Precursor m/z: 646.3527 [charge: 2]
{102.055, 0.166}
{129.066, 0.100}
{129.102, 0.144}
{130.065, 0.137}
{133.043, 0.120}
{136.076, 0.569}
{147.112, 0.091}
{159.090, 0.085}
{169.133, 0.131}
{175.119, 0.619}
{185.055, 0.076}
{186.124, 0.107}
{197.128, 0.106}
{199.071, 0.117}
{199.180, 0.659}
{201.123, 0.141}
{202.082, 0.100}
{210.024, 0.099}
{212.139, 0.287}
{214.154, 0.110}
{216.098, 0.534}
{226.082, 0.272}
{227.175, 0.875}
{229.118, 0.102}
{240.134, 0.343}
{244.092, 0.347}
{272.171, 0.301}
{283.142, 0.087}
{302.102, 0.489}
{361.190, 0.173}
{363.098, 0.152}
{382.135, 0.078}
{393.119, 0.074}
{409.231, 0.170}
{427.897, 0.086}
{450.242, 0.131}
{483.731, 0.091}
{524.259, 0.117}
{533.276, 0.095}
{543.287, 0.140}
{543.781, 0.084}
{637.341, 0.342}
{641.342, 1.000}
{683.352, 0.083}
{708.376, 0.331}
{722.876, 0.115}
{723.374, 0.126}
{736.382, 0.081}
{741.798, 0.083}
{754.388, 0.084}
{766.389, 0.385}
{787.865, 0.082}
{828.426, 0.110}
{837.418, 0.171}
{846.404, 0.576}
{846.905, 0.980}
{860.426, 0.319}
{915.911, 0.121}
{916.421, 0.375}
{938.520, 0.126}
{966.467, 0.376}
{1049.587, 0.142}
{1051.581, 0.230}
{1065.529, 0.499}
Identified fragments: y1 175.119, y2 272.171, y3 409.231, y4 524.259, y5 637.341, y6 708.376, y7 837.418, y8 966.467, y8(2+) 483.731, y9 1065.529, y9(2+) 533.276, b2 227.175, a2 199.180, E immonium 102.055
Match: LLVEEAIDHPR
Confidence: high
Modifications: none | Calculated mass: 1290.6932 Da | Error: -1.8 ppm | Share of listed intensity explained: 31% | Backbone bonds with an ion: 9 of 10 | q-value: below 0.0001 | Residues the ladder does not order: none

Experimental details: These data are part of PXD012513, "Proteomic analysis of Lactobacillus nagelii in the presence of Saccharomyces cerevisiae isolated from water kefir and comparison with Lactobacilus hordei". Sample conditions: organism: Liquorilactobacillus hordei; strain: TMW 1.1822; material: whole culture cells; treatment: none (single culture); time: 10 hour; medium: water kefir medium. Enzyme: trypsin. Instrument: Q Exactive HF (fragmentation by HCD).